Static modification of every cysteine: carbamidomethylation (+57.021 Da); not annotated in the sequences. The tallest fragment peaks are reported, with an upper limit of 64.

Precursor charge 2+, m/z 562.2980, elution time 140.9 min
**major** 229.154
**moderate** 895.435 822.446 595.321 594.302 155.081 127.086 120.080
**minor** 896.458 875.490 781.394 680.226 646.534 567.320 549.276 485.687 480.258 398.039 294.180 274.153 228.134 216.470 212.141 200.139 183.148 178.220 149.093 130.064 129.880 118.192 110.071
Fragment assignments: 229.15 y2 +PI | 822.45 y7 | 155.08 b2 +GP | 595.32 b6 | 781.39 b7 +W | 895.44 b8 +N | 127.09 a2 | 274.15 a3 | 294.18 internal PPV | 480.26 internal PPVW | 594.30 internal PPVWN | 120.08 imm(F)
Proposed sequence: GPFPPVWNPI
Confidence: secure, 99%
PTMs: none
Theoretical neutral mass: 1122.5862 Da
Matched intensity: 67%
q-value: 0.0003
Protein match: Amine oxidase [flavin-containing] B (MAOB, P27338)
Measured neutral mass: 1122.581 Da
Residues the ladder does not order: G1-P2, P4-V6, P9-I10

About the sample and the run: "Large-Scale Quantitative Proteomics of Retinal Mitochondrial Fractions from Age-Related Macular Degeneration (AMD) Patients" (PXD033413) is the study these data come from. The sample was obtained from Homo sapiens. The sample: material: retinal pigment epithelium, organelle-enriched fraction; clinical group: early AMD (Minnesota Grading System stage 2). Protease for the digest: trypsin. Instrument of acquisition: Orbitrap Fusion Lumos.